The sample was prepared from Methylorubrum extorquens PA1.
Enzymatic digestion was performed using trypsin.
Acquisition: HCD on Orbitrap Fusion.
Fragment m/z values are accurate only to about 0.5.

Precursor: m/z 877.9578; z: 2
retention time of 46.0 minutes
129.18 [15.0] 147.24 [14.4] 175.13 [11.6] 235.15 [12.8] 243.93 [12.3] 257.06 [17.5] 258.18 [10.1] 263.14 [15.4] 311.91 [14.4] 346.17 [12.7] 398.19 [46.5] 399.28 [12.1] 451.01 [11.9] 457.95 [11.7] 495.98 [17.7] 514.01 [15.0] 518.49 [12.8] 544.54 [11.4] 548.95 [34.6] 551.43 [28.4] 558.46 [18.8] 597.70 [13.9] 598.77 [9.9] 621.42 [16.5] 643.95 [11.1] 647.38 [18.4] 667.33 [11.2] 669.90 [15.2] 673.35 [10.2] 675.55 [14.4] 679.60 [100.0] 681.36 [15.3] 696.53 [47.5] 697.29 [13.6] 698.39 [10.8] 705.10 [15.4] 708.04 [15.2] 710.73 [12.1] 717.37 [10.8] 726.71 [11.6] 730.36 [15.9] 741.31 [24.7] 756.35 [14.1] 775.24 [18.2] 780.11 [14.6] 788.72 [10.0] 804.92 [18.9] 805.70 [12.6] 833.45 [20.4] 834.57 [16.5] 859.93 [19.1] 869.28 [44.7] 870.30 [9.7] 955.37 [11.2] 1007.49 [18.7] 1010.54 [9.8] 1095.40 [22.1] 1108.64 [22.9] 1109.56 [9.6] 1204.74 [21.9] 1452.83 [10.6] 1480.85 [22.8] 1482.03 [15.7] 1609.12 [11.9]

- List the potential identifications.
  SRPPLPPFTDETAAQK 99%

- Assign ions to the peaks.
  147.24 → y1
346.17 → y3
518.49 → y5
647.38 → y6
1010.54 → y9
1204.74 → y11
708.04 → y13 2+
551.43 → b5
1108.64 → b10
669.90 → b12 2+
1480.85 → b14
129.18 → y1-H2O
696.53 → b13-H2O 2+
1452.83 → a14
869.28 → parent-H2O 2+
1109.56 → b10 isotope
1482.03 → b14 isotope

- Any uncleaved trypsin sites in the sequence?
  The peptide contains none.

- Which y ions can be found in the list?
  y1, y3, y5, y6, y9, y11 and y13.

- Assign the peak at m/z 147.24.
  m/z 147.24 is y1: the last residue (K), charge 1+.

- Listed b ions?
  b5, b10, b12 and b14.